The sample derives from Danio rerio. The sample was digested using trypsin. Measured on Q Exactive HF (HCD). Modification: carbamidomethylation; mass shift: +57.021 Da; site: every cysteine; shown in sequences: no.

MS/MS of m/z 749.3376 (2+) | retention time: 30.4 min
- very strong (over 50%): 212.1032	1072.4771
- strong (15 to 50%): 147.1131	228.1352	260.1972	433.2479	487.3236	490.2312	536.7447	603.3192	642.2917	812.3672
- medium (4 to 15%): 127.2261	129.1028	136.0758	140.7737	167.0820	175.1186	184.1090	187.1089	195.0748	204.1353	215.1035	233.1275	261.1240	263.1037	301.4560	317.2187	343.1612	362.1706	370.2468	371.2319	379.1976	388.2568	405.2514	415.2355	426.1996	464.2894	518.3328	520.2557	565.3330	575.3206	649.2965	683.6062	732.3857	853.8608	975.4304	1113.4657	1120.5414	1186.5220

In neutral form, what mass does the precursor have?
A neutral mass of 1496.661 Da follows from (m/z − 1.00728) × 2.

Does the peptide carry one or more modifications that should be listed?
No, nothing to report.

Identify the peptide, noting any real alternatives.
VDPNPYYENCVK
P(correct): 0.99

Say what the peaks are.
1072.4771 → y8
536.7447 → y8++
147.1131 → y1
642.2917 → y10++
812.3672 → y6
129.1028 → y1-H2O
649.2965 → y5
975.4304 → y7
1186.5220 → y9
520.2557 → y4
187.1089 → a2
136.0758 → Y immonium
426.1996 → b4
215.1035 → b2

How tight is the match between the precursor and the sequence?
The theoretical m/z is 749.3376, which gives an error of 0.0 ppm.